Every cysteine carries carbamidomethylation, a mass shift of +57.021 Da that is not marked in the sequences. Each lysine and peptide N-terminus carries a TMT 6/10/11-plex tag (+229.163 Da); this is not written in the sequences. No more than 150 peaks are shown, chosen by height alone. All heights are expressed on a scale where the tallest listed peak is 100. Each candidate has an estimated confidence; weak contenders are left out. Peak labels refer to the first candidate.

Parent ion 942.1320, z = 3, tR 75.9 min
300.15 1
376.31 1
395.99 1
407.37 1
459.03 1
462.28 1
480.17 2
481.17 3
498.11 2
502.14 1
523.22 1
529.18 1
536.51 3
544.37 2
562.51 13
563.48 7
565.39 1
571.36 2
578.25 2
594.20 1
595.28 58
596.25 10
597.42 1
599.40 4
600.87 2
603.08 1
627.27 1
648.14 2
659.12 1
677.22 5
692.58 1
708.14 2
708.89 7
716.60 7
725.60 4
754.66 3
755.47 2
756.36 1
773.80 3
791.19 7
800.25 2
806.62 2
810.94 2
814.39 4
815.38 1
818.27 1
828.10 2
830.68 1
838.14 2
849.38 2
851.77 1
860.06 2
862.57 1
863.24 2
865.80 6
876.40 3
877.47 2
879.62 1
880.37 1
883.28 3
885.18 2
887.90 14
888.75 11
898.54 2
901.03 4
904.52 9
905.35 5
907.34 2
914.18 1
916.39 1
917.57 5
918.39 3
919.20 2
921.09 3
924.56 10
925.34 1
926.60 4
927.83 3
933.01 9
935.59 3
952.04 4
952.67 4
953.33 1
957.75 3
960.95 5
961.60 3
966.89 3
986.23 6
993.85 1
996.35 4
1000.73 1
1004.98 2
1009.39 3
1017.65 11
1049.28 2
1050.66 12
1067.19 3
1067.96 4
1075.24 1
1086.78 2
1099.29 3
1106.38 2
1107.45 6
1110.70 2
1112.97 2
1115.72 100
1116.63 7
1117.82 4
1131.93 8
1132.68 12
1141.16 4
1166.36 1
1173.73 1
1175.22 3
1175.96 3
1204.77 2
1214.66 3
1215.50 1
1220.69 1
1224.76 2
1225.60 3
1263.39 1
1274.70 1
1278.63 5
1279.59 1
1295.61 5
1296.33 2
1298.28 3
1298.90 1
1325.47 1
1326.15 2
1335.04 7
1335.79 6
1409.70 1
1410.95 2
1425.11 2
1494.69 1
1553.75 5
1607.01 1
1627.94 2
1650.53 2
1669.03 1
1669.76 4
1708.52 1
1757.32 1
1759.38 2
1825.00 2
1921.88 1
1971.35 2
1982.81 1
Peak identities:
y3-H2O 544.37
y3 562.51
b3 595.28
b3 isotope 596.25
b11²⁺ 716.60
y12²⁺ 814.39
b14²⁺ 887.90
b6 904.52
b6 isotope 905.35
y6-H2O 917.57
y6-H2O isotope 918.39
y6 935.59
y15²⁺ 960.95
y16²⁺ 1017.65
y7 1050.66
y17²⁺ 1067.19
y18²⁺ 1115.72
b18²⁺ 1131.93
y9 1278.63
y9 isotope 1279.59
Best hit: SYDPVLPPVPDDIDDEEDSVK with a sodium ion in place of a proton (+21.982 Da); the site is not settled
Est. probability: 90%
Close rivals: none found
Protein: MAGUK p55 subfamily member 7 (Mpp7, Q8BVD5)
Observed mass: 2823.374 Da

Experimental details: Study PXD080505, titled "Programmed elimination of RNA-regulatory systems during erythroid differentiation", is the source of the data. The study's record names Homo sapiens and Mus musculus. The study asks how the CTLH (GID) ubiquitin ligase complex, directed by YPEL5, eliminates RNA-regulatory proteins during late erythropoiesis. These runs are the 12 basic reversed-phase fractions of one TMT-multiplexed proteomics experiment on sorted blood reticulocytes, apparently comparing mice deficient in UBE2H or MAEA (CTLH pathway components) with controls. The sample: material: sorted blood reticulocytes; method: TMT multiplexed, SPS-MS3 with FAIMS; fraction: BPRP fraction 05. Protein digestion was performed with trypsin. Fragmentation was carried out by CID. Fragment tolerance: 0.5 m/z.